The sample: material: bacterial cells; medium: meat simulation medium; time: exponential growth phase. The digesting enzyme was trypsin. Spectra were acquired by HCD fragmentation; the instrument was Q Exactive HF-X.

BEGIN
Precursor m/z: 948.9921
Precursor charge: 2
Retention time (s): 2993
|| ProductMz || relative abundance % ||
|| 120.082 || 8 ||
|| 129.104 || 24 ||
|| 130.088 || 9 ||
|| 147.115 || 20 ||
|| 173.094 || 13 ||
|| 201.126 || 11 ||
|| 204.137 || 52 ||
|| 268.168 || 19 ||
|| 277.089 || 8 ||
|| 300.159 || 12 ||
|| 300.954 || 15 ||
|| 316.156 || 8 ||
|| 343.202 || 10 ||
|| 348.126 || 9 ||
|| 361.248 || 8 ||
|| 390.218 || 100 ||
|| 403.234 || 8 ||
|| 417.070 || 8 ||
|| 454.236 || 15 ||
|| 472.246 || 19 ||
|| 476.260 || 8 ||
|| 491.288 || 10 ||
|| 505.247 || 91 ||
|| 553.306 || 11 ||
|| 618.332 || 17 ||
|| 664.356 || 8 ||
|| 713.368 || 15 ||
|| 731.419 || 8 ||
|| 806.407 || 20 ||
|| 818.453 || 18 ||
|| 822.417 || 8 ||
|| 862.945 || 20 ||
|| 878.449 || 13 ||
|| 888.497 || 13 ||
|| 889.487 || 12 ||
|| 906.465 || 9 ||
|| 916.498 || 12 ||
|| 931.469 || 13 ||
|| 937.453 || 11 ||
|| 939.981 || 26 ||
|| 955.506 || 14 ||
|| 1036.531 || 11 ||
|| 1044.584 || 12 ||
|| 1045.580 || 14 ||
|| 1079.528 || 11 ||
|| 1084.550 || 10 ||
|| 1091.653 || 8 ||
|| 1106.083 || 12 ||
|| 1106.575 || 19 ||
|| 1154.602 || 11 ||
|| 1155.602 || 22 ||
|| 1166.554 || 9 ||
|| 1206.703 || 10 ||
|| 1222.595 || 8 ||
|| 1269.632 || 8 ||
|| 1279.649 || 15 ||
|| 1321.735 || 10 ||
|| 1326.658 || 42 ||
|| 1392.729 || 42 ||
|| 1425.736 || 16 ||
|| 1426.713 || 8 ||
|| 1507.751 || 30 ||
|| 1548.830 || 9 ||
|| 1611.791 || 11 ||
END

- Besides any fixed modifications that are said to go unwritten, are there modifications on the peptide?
  Yes: deamidation on N15.

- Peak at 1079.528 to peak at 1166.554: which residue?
  Peak-to-peak difference 87.026; matches serine (S), residue mass 87.032.

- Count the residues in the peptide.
  18 residues.

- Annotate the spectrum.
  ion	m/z
y1-H2O	129.104
y1-NH3	130.088
y1	147.115
b2	173.094
internal-SL	201.126
y2	204.137
b3-H2O	268.168
internal-IGE	300.159
b4	343.202
y3	390.218
b5-H2O	454.236
b5	472.246
y4	505.247
b6-H2O	553.306
y5	618.332
y13²⁺	713.368
y6	731.419
y15²⁺	806.407
y7	818.453
y16²⁺	862.945
precursor-H2O²⁺	939.981
y8	955.506
b11	1079.528
y9	1084.550
y10	1155.602
b12	1166.554
y11	1269.632
b13	1279.649
y12	1326.658
b14	1392.729
y13	1425.736
b15	1507.751
y15	1611.791

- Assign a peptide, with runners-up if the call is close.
  ATIGEVGNAEHSLIN[Deamidated]WGK, confident

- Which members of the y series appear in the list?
  y1, y2, y3, y4, y5, y6, y7, y8, y9, y10, y11, y12, y13, y15 and y16.